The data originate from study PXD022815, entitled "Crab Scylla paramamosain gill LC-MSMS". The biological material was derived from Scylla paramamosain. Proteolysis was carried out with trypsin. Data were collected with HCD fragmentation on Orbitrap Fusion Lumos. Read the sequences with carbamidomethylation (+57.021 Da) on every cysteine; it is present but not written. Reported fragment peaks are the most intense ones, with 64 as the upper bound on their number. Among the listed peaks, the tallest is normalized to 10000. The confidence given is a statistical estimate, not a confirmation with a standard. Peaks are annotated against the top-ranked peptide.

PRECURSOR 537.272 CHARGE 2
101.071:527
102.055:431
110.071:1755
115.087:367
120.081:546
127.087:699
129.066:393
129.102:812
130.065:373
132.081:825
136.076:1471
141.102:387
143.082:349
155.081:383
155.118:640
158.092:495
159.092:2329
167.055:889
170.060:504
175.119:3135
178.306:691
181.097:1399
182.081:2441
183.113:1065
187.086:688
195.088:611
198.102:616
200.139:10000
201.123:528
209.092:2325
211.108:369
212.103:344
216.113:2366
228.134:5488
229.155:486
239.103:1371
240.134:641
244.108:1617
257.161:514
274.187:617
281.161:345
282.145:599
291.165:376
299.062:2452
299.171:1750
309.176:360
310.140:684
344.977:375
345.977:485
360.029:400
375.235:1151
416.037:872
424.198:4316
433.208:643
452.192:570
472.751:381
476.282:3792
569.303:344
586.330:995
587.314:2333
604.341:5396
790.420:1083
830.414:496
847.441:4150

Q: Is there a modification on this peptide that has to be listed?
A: None.

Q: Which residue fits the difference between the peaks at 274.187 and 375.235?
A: The observed gap, 101.048, agrees with the residue mass of threonine (T), 101.048.

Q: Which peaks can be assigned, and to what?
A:
- 175.119: y1 +R
- 274.187: y2 +V
- 375.235: y3 +T
- 476.282: y4 +T
- 604.341: y5 +Q
- 790.420: y6 +W
- 847.441: y7 +G
- 472.751: y8^2 +P
- 158.092: y1-NH3
- 257.161: y2-NH3
- 586.330: y5-H2O
- 587.314: y5-NH3
- 830.414: y7-NH3
- 209.092: b2-H2O
- 452.192: b4-H2O
- 102.055: a1
- 101.071: imm(Q)
- 159.092: imm(W)

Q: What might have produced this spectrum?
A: EPGWQTTVR (0.99)

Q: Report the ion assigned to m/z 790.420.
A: Identity of m/z 790.420: y6 - the last 6 residues (WQTTVR), charge 1+.

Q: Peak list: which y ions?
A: y1, y2, y3, y4, y5, y6, y7 and y8.

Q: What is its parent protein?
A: Peptidase S1 domain-containing protein (O3P69_010793, A0AAW0TF66), residues 540 to 548; it is shared, with other genes numbering 1.